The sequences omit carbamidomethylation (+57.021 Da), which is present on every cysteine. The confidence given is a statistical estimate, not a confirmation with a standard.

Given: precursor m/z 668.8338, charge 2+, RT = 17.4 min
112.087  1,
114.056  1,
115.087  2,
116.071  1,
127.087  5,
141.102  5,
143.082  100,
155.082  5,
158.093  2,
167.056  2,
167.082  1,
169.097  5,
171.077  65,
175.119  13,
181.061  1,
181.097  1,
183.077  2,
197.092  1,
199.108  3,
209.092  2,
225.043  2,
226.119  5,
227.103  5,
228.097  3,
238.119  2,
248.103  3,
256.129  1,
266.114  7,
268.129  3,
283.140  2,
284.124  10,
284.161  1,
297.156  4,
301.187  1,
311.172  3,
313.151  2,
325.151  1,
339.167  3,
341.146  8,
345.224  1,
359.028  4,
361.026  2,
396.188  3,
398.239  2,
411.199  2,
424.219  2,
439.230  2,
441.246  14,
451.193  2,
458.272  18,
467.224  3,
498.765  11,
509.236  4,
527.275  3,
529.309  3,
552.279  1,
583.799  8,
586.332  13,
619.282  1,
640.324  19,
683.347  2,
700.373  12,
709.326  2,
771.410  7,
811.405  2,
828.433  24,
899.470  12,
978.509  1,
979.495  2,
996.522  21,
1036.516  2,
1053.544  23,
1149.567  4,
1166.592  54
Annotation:
175.119	y1
345.224	y3
458.272	y4
529.309	y5
586.332	y6
700.373	y7
771.410	y8
828.433	y9
899.470	y10
996.522	y11
498.765	y11 2+
1053.544	y12
527.275	y12 2+
1166.592	y13
583.799	y13 2+
640.324	y14 2+
171.077	b2
284.124	b3
341.146	b4
509.236	b6
158.093	y1-NH3
441.246	y4-NH3
683.347	y7-NH3
811.405	y9-NH3
979.495	y11-NH3
1036.516	y12-NH3
1149.567	y13-NH3
266.114	b3-H2O
619.282	b8-H2O
143.082	a2
256.129	a3
313.151	a4
127.087	internal GP-CO
141.102	internal PA-CO
155.082	internal GP
169.097	internal PA
199.108	internal P[+15.9949]P[+15.9949]-CO
226.119	internal GPA
227.103	internal P[+15.9949]P[+15.9949]
268.129	internal P[+15.9949]GP
283.140	internal GPAG
284.161	internal P[+15.9949]GL
297.156	internal PAGA
339.167	internal P[+15.9949]GPA
396.188	internal P[+15.9949]GPAG
411.199	internal PAGAN
467.224	internal P[+15.9949]GPAGA
112.087	imm(R-NH3)
Candidate peptides:
1. GP[+15.9949]P[+15.9949]GPAGANGAP[+15.9949]GLR (confidence 0.90)
Formula: C55H89N19O20
Calculated monoisotopic mass: 1335.6531 Da
Precursor error: -0.1 ppm
Cleavages seen: 13 of 14
Measured neutral mass: 1335.653 Da
Order not fixed by the main ion series: G13-L14

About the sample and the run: Biological source: Homo sapiens. Conditions of this sample: material: anterior tibialis tendon; extract: fascicle (laser capture). Digest: trypsin. Spectrometer: Q Exactive.